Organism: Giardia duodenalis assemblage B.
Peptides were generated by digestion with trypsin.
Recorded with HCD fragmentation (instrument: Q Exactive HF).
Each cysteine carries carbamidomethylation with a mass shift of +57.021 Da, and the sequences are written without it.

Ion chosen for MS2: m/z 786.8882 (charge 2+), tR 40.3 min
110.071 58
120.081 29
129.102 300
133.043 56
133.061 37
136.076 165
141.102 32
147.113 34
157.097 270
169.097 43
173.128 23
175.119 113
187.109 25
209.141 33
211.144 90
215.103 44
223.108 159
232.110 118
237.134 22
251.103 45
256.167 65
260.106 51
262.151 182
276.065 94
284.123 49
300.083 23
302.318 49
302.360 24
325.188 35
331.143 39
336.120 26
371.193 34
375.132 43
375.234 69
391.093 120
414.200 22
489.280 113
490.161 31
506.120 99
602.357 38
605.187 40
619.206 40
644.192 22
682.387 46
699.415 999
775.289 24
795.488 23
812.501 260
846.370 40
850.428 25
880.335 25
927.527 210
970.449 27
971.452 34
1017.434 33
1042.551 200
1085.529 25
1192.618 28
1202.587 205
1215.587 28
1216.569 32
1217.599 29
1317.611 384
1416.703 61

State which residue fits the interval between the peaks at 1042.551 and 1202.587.
Between the peaks lies a gap of 160.036, matching cysteine (C) with carbamidomethylation, for which the residue mass is 160.031.

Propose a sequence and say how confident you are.
GVVDCDDLPLNISR (0.99)

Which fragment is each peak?
| m/z | ion |
|---|---|
| 699.415 | y6 |
| 1317.611 | y11 |
| 129.102 | a2 |
| 157.097 | b2 |
| 812.501 | y7 |
| 927.527 | y8 |
| 1202.587 | y10 |
| 1042.551 | y9 |
| 262.151 | y2 |
| 391.093 | internal DCD |
| 489.280 | y4 |
| 175.119 | y1 |
| 506.120 | internal DCDD |
| 276.065 | internal DC |
| 211.144 | internal LP |
| 375.234 | y3 |
| 256.167 | b3 |
| 133.043 | Imm-C(cam) |
| 682.387 | y6-NH3 |
| 215.103 | internal VD |
| 375.132 | internal VDC |
| 602.357 | y5 |
| 325.188 | internal PLN |
| 371.193 | b4 |
| 490.161 | internal VDCD |
| 187.109 | internal VD-CO |

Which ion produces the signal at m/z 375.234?
Peak at m/z 375.234, assigned y3: the last 3 residues (ISR), charge 1+.

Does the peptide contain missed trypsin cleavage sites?
None were missed.

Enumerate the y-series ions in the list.
y1, y2, y3, y4, y5, y6, y7, y8, y9, y10 and y11.

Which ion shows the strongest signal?
The ion y6 gives the peak at m/z 699.415; it corresponds to the last 6 residues (PLNISR), charge 1+.